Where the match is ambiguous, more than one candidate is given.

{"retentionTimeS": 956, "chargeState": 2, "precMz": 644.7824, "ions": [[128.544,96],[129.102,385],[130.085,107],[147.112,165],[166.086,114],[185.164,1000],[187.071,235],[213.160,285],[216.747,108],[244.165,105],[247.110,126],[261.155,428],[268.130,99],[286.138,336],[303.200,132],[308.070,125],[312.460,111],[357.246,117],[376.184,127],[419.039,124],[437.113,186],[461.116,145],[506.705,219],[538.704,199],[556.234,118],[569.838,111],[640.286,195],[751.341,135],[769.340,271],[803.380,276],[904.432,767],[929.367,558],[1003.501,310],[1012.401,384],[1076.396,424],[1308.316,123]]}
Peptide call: LVM[Oxidation]C[Carbamidomethyl]ETYDNK
Certainty: very strong
Next best: none found
Molecular formula: C53H85N13O20S2
Theoretical neutral mass: 1287.5475 Da
Bond coverage: 7 of 9
Protein: Glutamine synthetase (gln-3, Q9U307)
Protein positions: 101-110
Order taken from the database: L1-V2, T6-Y7
Ions assigned: 185.164 [a2] | 929.367 [y7] | 261.155 [y2] | 1076.396 [y8] | 129.102 [y1-H2O] | 1012.401 [y8-CH4SO] | 213.160 [b2] | 769.340 [y6] | 506.705 [y8-CH4SO++] | 538.704 [y8++] | 640.286 [y5] | 437.113 [int. M[Oxidation]C[Carbamidomethyl]E] | 147.112 [y1] | 376.184 [y3] | 247.110 [int. VM[Oxidation]] | 308.070 [int. M[Oxidation]C[Carbamidomethyl]] | 130.085 [y1-NH3]

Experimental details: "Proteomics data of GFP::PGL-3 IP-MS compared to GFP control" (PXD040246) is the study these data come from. Sampled organism(s): Caenorhabditis elegans. The sample: material: embryos; treatment: heat stress (26 °C); extract: GFP-Trap immunoprecipitation. Proteins were proteolysed with trypsin. Measured on Orbitrap Exploris 480 (HCD).